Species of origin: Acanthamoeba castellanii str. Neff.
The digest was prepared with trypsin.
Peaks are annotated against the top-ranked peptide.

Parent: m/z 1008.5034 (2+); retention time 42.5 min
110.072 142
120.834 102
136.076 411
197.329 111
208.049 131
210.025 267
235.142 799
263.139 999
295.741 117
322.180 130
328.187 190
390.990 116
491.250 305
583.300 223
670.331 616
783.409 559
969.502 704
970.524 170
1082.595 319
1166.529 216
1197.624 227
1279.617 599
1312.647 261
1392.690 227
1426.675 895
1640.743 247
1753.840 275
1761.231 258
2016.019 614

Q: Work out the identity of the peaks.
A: y5 at 583.30; y6 at 670.33; y7 at 783.41; y9 at 969.50; y10 at 1082.60; y11 at 1197.62; y12 at 1312.65; y13 at 1426.68; b2 at 263.14; b4 at 491.25; a2 at 235.14; int. VLD at 328.19; immonium Y at 136.08

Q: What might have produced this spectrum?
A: YVLDVNDDLSVLSGGFFR
Probability: 99%

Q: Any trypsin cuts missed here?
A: Missed cleavages: none.

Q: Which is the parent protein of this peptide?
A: Thioesterase domain-containing protein (ACA1_329650, L8GI86), residues 47 to 64.